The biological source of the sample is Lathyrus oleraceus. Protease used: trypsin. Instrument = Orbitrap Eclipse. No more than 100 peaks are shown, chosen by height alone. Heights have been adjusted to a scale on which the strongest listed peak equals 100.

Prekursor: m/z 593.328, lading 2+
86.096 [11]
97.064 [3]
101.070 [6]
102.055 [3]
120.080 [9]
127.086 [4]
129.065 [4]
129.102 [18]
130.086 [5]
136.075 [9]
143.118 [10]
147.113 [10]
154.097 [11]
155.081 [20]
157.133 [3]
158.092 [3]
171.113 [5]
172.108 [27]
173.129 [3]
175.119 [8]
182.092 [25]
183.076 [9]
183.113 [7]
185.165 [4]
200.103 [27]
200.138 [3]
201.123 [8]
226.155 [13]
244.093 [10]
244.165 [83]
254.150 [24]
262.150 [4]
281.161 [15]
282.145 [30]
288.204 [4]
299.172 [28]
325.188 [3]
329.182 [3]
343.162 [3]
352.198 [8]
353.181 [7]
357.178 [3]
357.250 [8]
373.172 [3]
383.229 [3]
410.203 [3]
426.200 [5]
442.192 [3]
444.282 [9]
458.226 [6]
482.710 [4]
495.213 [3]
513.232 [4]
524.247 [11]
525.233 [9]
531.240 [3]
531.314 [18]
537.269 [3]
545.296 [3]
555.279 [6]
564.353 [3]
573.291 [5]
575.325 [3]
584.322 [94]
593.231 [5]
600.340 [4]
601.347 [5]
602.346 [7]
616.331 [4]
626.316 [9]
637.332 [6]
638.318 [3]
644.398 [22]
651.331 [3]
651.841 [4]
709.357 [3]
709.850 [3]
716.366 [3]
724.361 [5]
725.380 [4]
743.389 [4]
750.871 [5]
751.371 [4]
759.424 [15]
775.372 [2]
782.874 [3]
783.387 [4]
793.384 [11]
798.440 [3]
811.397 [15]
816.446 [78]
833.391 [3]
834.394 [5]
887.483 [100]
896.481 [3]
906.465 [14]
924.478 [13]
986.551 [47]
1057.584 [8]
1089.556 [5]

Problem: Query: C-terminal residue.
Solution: Lysine [K].

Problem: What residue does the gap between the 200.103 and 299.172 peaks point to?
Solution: For a gap of 99.069, the match is valine (V), with residue mass 99.068.

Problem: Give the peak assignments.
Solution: y1 at 147.113, y2 at 244.165, y3 at 357.250, y4 at 444.282, y5 at 531.314, y6 at 644.398, y7 at 759.424, y8 at 816.446, y9 at 887.483, y10 at 986.551, y11 at 1057.584, b2 at 200.103, b3 at 299.172, y1-H2O at 129.102, y1-NH3 at 130.086, y2-H2O at 226.155, y8-H2O at 798.440, b2-H2O at 182.092, b2-NH3 at 183.076, b3-H2O at 281.161, b3-NH3 at 282.145, b4-H2O at 352.198, b4-NH3 at 353.181, b5-NH3 at 410.203, b6-H2O at 524.247, b6-NH3 at 525.233, b7-H2O at 637.332, b7-NH3 at 638.318, b8-H2O at 724.361, b9-H2O at 811.397, b10-H2O at 924.478, a1 at 101.070, a2 at 172.108, p-H2O^2 at 584.322, internal AG at 129.065, internal AV-CO at 143.118, internal AV at 171.113, internal LS-CO at 173.129, internal LS-H2O at 183.113, internal LS at 201.123, internal AGD at 244.093, internal VAGD at 343.162, internal AGDL at 357.178, internal GDLS at 373.172, imm(L/I) at 86.096

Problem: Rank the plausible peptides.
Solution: QAVAGDLSSLPK (firm, 99%)

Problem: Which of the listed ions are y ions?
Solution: y1, y2, y3, y4, y5, y6, y7, y8, y9, y10 and y11.